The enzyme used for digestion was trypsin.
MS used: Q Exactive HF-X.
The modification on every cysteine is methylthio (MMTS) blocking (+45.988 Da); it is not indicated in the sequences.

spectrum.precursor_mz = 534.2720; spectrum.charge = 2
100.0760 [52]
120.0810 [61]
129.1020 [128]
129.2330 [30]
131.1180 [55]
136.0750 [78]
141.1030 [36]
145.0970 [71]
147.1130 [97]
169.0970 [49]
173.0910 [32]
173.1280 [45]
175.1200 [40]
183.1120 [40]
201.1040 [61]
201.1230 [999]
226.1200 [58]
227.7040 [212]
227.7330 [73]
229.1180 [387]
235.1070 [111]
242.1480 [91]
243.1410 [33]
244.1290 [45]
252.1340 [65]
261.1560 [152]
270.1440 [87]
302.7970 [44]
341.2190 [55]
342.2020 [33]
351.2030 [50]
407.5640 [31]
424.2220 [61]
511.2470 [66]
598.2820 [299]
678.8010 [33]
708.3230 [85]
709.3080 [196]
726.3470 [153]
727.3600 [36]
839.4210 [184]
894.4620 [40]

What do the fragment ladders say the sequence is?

Since the precursor at m/z 534.2720 has charge 2+, its neutral mass is 1066.529 Da.

y ladder, starting at 19.018 for water plus a proton, read from the C-terminus:
y1 147.1130: +128.0952 = K
y2 261.1560: +114.0430 = N
y3 424.2220: +163.0660 = Y
y4 511.2470: +87.0250 = S
y5 598.2820: +87.0350 = S
y6 726.3470: +128.0650 = Q
y7 839.4210: +113.0740 = L/I
Interval from the last y ion to the full peptide (MH+): 228.12 = tentatively D + L/I, or E + V, order unknown

The b ladder begins at 1.007 (a proton) and is read from the N-terminus:
b2 229.1180: +228.1107 = tentatively D + L/I, or E + V, or M + P, order unknown
b3 342.2020: +113.0840 = L/I

Together the steps give [228.1107 Da]LQSSYNK, with each open stretch written as its mass. L stands for leucine or isoleucine, which have the same mass.

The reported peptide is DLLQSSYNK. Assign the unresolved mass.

DL accounts for the 228.1107 gap (calc. 228.111).
Total: 1066.529 Da calculated, 1066.529 Da from the precursor.

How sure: 99%
Peak identities: 129.1020 y1-H2O, 136.0750 imm Y, 147.1130 y1, 201.1230 a2, 229.1180 b2, 242.1480 LQ internal, 244.1290 y2-NH3, 261.1560 y2, 342.2020 b3, 424.2220 y3, 511.2470 y4, 598.2820 y5, 708.3230 y6-H2O, 709.3080 y6-NH3, 726.3470 y6, 839.4210 y7